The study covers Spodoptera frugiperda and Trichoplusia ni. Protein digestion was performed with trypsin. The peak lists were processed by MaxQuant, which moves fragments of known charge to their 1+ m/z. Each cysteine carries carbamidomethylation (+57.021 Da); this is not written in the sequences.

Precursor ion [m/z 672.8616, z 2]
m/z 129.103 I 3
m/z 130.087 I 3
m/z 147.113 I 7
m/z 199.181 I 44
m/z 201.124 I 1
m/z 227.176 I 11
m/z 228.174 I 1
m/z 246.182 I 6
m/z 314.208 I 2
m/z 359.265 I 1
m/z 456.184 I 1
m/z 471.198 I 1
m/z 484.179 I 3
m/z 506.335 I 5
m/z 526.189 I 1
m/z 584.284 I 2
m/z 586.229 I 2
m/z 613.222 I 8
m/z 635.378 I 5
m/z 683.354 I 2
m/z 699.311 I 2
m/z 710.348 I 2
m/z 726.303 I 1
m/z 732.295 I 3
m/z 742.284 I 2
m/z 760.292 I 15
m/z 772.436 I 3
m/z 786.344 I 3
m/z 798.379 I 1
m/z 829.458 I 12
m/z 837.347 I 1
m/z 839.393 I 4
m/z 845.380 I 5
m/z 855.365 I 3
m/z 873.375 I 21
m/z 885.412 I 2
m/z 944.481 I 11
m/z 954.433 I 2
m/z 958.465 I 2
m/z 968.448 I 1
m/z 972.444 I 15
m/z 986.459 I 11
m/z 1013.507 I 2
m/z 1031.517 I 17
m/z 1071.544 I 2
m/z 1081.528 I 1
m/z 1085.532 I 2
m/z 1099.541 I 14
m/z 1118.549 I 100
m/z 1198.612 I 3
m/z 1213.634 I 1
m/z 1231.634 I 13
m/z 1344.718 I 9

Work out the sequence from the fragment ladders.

The precursor, m/z 672.8616 with charge state 2+, has neutral mass 1343.709 Da.

y series, read from the C-terminus, beginning at water plus a proton (19.018):
y1 147.113: +128.095 = K
y2 246.182: +99.069 = V
y3 359.265: +113.083 = L/I
y4 506.335: +147.070 = F
y5 635.378: +129.043 = E
y6 772.436: +137.058 = H
y7 829.458: +57.022 = G
y8 944.481: +115.023 = D
y9 1031.517: +87.036 = S
y10 1118.549: +87.032 = S
y11 1231.634: +113.085 = L/I
From the final y ion to the whole peptide (MH+): 113.08 = L/I

b ladder as read from the N-terminus, with a proton (1.007) as the base:
b2 227.176: +226.169 = tentatively L/I + L/I
b3 314.208: +87.032 = S
b? 710.348: +396.140 = a gap, not read here
b? 839.393: +129.045 = E
b? 986.459: +147.066 = F
b? 1099.541: +113.082 = L/I
b? 1198.612: +99.071 = V
From the last b ion to the whole peptide (MH+ - H2O): 128.09 = K

The matched peptide reads LISSDGHEFIVK and has a calculated mass of 1343.709 Da. Caveat: nothing in these steps tells L from I.

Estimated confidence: firm, 99%
Peak annotations: {"129.103": "y1-H2O", "130.087": "y1-NH3", "147.113": "y1", "199.181": "a2", "201.124": "internal IS", "227.176": "b2", "246.182": "y2", "314.208": "b3", "359.265": "y3", "471.198": "internal GHEF", "506.335": "y4", "635.378": "y5", "710.348": "b7", "772.436": "y6", "829.458": "y7", "839.393": "b8", "944.481": "y8", "958.465": "a9", "968.448": "b9-H2O", "986.459": "b9", "1013.507": "y9-H2O", "1031.517": "y9", "1071.544": "a10", "1081.528": "b10-H2O", "1099.541": "b10", "1118.549": "y10", "1198.612": "b11", "1213.634": "y11-H2O", "1231.634": "y11", "1344.718": "precursor"}